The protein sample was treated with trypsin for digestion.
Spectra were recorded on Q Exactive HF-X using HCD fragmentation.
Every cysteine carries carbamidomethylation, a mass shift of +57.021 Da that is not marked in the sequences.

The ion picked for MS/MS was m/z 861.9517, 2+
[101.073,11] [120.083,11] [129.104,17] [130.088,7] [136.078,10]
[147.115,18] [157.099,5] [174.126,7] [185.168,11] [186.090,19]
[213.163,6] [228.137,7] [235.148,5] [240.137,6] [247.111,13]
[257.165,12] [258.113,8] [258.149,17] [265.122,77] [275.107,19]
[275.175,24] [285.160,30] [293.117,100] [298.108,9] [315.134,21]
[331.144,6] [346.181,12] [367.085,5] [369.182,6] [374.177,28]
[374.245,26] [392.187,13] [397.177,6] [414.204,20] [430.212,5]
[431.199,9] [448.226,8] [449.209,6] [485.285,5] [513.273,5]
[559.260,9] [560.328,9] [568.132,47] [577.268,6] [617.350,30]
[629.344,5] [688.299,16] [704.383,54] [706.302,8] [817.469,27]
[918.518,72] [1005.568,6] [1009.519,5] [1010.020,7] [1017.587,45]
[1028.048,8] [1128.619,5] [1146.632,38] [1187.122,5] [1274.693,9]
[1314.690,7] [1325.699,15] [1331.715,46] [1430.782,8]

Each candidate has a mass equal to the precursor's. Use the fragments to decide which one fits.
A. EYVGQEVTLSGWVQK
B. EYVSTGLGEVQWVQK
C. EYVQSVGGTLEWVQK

A (EYVGQEVTLSGWVQK).

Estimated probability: 99%
Peak labels:
mz,ion
101.07,Q immonium
129.10,y1-H2O
130.09,y1-NH3
136.08,Y immonium
147.12,y1
157.10,VG internal
186.09,GQ internal
228.14,VQ internal
257.17,y2-H2O
258.11,QE internal
258.15,y2-NH3
265.12,a2
275.11,b2-H2O
275.18,y2
285.16,VGQ internal
293.12,b2
315.13,GQE internal
331.14,SGW internal
374.18,b3-H2O
374.25,y3
392.19,b3
414.20,VGQE internal
430.21,SGWV internal
431.20,b4-H2O
448.23,YVGQ internal
449.21,b4
559.26,b5-H2O
560.33,y4
577.27,b5
617.35,y5
688.30,b6-H2O
704.38,y6
817.47,y7
918.52,y8
1017.59,y9
1128.62,y10-H2O
1146.63,y10
1274.69,y11
1314.69,y12-NH3
1331.72,y12
1430.78,y13